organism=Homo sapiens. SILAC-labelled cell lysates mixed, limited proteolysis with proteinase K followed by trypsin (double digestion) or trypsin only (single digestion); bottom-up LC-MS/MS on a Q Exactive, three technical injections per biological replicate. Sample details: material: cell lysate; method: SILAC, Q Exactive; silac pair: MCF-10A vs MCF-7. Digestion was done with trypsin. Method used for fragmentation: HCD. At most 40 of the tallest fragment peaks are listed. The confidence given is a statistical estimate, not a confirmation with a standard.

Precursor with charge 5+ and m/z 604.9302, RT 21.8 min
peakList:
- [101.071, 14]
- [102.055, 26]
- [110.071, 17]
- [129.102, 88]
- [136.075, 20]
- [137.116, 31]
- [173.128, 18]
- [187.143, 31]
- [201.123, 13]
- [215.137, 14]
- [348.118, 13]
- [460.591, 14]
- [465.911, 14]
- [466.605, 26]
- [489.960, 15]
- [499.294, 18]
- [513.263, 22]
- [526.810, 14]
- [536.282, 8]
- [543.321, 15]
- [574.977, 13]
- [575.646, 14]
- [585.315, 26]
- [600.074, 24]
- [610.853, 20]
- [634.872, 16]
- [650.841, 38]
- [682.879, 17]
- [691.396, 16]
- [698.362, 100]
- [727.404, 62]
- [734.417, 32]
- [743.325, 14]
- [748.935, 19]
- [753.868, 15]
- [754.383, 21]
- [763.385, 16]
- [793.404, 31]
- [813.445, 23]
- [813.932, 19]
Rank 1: SLKNRKVKDAQQVEPEGQEKPSPATVR picked at isotope +1 [70%] or SLKNRKVKDAQQ[+0.9840]VEPEGQEKPSPATVR [15%]
Protein: Protein PRRC2C (PRRC2C, Q9Y520)
Position in protein: 2122-2148
Organism: Homo sapiens
Measured neutral mass: 3019.615 Da (M+1 peak)
Fragment annotation for the first candidate: [(101.07, "immonium Q"), (102.06, "immonium E"), (173.13, "a2"), (201.12, "b2"), (465.91, "y13³⁺"), (499.29, "b13³⁺"), (526.81, "b9-NH3²⁺"), (543.32, "y5"), (585.32, "y11²⁺"), (634.87, "b11²⁺"), (698.36, "y13²⁺"), (727.40, "y7")]